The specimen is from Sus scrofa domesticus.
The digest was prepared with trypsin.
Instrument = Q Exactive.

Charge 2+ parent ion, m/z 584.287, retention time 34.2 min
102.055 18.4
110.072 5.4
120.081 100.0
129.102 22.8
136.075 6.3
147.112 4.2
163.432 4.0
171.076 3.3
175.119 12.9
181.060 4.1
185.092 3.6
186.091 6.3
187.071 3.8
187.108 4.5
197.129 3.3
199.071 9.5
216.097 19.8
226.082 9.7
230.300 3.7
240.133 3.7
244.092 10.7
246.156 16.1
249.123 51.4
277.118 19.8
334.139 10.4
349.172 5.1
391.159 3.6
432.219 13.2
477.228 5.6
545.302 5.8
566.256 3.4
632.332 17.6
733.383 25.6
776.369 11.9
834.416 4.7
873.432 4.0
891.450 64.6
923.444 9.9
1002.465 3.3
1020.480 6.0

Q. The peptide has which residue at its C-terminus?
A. The residue is arginine (R).

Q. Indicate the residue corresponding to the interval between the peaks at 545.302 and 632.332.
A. The residue matching the gap of 87.030 is serine (S), residue mass 87.032.

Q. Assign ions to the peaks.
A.
ion	m/z
y1	175.119
y2	246.156
y4	432.219
y5	545.302
y6	632.332
y7	733.383
y9	891.450
b2	277.118
b3	334.139
y9-H2O	873.432
a2	249.123
internal-EG	187.071
Imm-E	102.055
Imm-F	120.081

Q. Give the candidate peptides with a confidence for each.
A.
1. FEGTTSLGEAR | confident, 99%